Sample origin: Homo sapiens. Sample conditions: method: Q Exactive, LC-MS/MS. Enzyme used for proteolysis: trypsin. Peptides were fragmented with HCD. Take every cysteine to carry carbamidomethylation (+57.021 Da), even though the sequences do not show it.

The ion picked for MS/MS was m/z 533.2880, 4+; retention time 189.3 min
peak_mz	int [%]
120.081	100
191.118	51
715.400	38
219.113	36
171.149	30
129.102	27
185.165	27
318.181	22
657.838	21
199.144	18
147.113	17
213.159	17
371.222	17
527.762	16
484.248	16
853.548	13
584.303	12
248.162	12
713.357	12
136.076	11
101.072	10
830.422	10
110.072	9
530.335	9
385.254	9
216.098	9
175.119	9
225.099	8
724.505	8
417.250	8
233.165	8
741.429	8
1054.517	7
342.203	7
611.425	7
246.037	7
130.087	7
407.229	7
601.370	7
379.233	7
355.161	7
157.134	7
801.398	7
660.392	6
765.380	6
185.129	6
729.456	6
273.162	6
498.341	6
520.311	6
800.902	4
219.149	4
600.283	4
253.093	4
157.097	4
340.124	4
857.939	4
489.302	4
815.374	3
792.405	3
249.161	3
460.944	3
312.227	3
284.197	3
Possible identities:
- AFVVLASQFLSHDPEQLTK: 0.99
Mods: none
Matched intensity: 78%
Cleavages seen: 14 of 18
Protein match: Acyl-coenzyme A synthetase ACSM2A, mitochondrial (ACSM2A, Q08AH3)
Protein positions: 507-525
Observed mass: 2129.123 Da
Residues the ladder does not order: A1-F2, S7-Q8, P14-E15, Q16-L17
Peak identities: y1 147.113 | y2 248.162 | y4 489.302 | y6 715.400 | y7 830.422 | y8^2 484.248 | y9 1054.517 | y9^2 527.762 | y10^2 584.303 | y11^2 657.838 | y13^2 765.380 | y14^2 800.902 | b2 219.113 | b3 318.181 | b4 417.250 | b5 530.335 | b6 601.370 | y1-H2O 129.102 | y1-NH3 130.087 | y12-NH3^2 713.357 | a2 191.118 | internal LA-CO 157.134 | internal VV-CO 171.149 | internal LA 185.129 | internal VL-CO 185.165 | internal VV 199.144 | internal VL 213.159 | internal SQ 216.098 | internal SH 225.099 | internal HD 253.093 | internal VLA 284.197 | internal VVL 312.227 | internal SHD 340.124 | internal PEQ 355.161 | immonium Q 101.072 | immonium H 110.072 | immonium F 120.081 | y14^2+i 801.398